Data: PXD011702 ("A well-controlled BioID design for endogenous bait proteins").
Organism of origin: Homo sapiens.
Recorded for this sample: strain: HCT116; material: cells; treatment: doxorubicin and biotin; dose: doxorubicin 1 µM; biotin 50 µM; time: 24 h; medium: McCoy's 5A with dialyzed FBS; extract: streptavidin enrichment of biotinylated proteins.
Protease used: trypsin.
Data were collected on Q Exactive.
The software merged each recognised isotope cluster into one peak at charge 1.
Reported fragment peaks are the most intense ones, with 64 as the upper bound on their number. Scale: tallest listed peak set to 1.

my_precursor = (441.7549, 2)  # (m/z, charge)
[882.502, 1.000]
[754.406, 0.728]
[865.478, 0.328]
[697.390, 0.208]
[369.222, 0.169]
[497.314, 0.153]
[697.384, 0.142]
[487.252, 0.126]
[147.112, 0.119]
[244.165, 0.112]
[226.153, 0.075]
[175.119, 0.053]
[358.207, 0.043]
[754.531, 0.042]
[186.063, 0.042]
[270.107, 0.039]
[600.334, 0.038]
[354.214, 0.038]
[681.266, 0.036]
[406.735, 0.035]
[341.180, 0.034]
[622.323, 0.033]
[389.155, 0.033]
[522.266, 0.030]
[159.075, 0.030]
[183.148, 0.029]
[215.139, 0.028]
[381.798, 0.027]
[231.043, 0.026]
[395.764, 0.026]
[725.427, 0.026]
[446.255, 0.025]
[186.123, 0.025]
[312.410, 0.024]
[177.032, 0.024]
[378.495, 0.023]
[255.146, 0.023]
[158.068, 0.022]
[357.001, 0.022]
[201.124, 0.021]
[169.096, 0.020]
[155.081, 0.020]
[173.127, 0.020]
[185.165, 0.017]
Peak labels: [(147.112, "y1"), (244.165, "y2"), (358.207, "y3"), (487.252, "y4"), (600.334, "y5"), (697.390, "y6"), (754.406, "y7"), (186.123, "b2"), (226.153, "y2-H2O"), (341.180, "y3-NH3"), (169.096, "b2-NH3"), (622.323, "b6-NH3"), (882.502, "parent")]
First choice: KGPLENPK
Certainty: 0.99
Calculated mass: 881.4971 Da
Precursor error: -2.1 ppm
Backbone bonds with an ion: 7 of 7
Protein match: Dimethyladenosine transferase 2, mitochondrial (TFB2M, Q9H5Q4)
Protein positions: 277-284
Taxon: Homo sapiens
Neutral mass: 881.495 Da
Order not fixed by the main ion series: none